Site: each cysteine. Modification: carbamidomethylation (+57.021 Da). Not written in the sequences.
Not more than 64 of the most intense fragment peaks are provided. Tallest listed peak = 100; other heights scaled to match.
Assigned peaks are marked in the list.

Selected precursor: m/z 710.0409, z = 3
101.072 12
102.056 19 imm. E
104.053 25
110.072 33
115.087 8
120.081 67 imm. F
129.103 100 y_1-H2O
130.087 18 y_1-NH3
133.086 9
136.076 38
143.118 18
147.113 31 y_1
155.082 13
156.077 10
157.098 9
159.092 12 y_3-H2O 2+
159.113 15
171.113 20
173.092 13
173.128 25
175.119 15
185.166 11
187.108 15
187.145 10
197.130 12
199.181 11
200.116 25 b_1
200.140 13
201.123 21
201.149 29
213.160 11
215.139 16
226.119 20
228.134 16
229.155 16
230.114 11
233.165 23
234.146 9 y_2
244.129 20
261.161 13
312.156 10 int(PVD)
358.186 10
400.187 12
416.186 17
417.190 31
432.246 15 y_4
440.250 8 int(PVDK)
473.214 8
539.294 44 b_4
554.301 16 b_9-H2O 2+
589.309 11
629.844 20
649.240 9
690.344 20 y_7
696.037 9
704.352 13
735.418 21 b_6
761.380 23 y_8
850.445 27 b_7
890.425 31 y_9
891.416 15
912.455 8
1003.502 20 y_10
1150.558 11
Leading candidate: (carb)-RPEIPVDKFIEAGNSPTSK, 85% / another sequence or form, 15%
PTMs: carbamylation on the N-terminus | Chemical formula: C93H150N26O31 | Bonds covered: 11 of 18 | Measured neutral mass: 2127.101 Da

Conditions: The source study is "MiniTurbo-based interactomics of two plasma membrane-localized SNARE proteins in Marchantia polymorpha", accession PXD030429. Organism of origin: Marchantia polymorpha. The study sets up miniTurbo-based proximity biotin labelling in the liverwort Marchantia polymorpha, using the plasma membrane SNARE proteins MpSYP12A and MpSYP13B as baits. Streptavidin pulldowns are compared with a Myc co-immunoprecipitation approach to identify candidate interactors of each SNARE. The proteins underwent trypsin digestion. Instrument: Q Exactive; fragmentation: HCD.